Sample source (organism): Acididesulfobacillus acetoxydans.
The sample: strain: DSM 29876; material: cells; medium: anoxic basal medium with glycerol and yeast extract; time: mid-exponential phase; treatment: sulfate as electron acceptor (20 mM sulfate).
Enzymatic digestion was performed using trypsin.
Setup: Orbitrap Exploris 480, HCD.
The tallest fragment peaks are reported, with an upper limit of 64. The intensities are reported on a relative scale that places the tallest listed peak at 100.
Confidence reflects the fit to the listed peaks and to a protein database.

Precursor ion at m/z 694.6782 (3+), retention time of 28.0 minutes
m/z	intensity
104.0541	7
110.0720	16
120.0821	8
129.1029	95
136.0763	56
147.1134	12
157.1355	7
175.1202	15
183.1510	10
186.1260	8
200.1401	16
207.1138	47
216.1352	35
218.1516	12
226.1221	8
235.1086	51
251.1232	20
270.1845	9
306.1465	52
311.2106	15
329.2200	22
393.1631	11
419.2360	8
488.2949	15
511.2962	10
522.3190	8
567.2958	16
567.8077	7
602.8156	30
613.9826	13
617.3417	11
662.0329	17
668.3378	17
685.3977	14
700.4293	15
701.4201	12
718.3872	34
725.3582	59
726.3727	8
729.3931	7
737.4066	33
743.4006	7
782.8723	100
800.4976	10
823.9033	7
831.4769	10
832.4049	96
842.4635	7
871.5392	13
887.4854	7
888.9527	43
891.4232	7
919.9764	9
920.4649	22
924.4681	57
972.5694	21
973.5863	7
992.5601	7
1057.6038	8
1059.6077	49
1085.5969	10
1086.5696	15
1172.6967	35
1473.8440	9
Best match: AYALVDNMAGGGFDANLARR (confidence 0.99)
PTMs: none
Calculated mass: 2081.0113 Da
Share of listed intensity explained: 48%
Bond coverage: 10 of 19
Protein: Glycoside hydrolase superfamily (DEACI_0510, A0A8S0XAI4)
Species: Acididesulfobacillus acetoxydans
Precursor neutral mass: 2081.013 Da
Stretches of unproven order: A1-Y2, G10-D14, A15-R19
Identified fragments:
104.0541	7	immonium M
110.0720	16	?
120.0821	8	immonium F
129.1029	95	?
136.0763	56	immonium Y
147.1134	12	?
157.1355	7	?
175.1202	15	y1+
183.1510	10	?
186.1260	8	?
200.1401	16	?
207.1138	47	a2+
216.1352	35	?
218.1516	12	?
226.1221	8	?
235.1086	51	b2+
251.1232	20	?
270.1845	9	?
306.1465	52	b3+
311.2106	15	?
329.2200	22	?
393.1631	11	?
419.2360	8	b4+
488.2949	15	?
511.2962	10	?
522.3190	8	?
567.2958	16	y11++
567.8077	7	?
602.8156	30	y12++
613.9826	13	?
617.3417	11	?
662.0329	17	?
668.3378	17	y13++
685.3977	14	?
700.4293	15	y6+
701.4201	12	?
718.3872	34	?
725.3582	59	y14++
726.3727	8	?
729.3931	7	?
737.4066	33	?
743.4006	7	?
782.8723	100	y15++
800.4976	10	?
823.9033	7	?
831.4769	10	?
832.4049	96	y16++
842.4635	7	?
871.5392	13	?
887.4854	7	?
888.9527	43	y17++
891.4232	7	?
919.9764	9	?
920.4649	22	?
924.4681	57	y18++
972.5694	21	?
973.5863	7	?
992.5601	7	?
1057.6038	8	?
1059.6077	49	?
1085.5969	10	?
1086.5696	15	?
1172.6967	35	?
1473.8440	9	?
Probable second peptide in the scan: SKLSTAVQELIAK (2+), giving y1+ 147.1134, b2+ 216.1352, y2+ 218.1516, b3+ 329.2200, y6+ 701.4201, y7+ 800.4976, y10+ 1059.6077, y11+ 1172.6967